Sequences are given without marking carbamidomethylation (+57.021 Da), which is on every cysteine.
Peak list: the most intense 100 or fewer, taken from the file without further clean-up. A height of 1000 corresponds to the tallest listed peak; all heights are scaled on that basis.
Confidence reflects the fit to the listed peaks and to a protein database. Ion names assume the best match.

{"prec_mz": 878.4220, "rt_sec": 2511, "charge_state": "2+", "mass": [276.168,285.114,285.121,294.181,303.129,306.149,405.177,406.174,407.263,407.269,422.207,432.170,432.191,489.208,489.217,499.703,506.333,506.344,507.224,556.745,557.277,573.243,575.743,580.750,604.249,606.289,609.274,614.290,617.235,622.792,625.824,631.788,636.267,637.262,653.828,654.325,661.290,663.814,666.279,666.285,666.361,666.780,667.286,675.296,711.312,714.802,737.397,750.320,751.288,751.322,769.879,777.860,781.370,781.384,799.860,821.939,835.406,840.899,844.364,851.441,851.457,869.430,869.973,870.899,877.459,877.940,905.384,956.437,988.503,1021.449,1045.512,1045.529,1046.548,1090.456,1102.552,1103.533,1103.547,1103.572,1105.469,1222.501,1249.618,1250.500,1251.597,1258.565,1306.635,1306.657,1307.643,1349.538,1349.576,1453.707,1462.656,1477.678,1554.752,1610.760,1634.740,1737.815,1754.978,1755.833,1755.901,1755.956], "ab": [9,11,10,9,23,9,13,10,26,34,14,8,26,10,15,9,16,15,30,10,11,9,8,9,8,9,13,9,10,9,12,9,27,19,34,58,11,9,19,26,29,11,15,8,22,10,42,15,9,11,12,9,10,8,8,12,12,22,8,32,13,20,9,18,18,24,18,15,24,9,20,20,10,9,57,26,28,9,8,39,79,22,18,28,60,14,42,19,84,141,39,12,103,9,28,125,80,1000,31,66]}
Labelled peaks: p (1755.833) | y13 (1453.707) | y14 (1554.752) | b13 (1349.576) | y11 (1249.618) | y12 (1306.635) | y10 (1102.552) | y12 iso1 (1307.643) | y6 (737.397) | b14 (1462.656) | a12 (1222.501) | y12++ (653.828) | y7 (851.441) | b5 (507.224) | y5 (666.361) | y10 iso1 (1103.547) | b6-H2O (636.267) | b13-H2O++ (666.285) | b4-H2O (432.191) | y3 (407.263) | y8 (988.503) | b3 (303.129) | b7 (711.312) | b12 (1250.500) | y9 (1045.529) | b6-NH3 (637.262) | b9 (905.384) | y4 (506.333) | b5-H2O (489.217) | b8-H2O (750.320) | b3-H2O (285.114) | b8-H2O iso1 (751.322) | b12-NH3++ (617.235) | y2 (294.181) | b11 (1090.456) | b13++ (675.296)
Putative peptide: SNTFGFGGHNACVLFK
Confidence in the match: 99%
Theoretical neutral mass: 1754.8199 Da
Share of listed intensity explained: 66%
Bonds covered: 13 of 15
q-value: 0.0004
Protein match: 3-oxoacyl-[acyl-carrier-protein] synthase 2 (fabF, A0A3M7TJD1)
Protein positions: 397-412
Peptide ends: one end was not made by the enzyme
Residues whose order the peaks leave open: S1-N2, F15-K16

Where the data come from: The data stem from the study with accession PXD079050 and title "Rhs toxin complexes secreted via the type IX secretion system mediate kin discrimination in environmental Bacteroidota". The analysed material came from Chryseobacterium nematophagum. Sample details: material: culture supernatant (secreted proteins); time: overnight culture; extract: TCA precipitation. Proteins were subjected to digestion with trypsin. Spectrometer: timsTOF HT.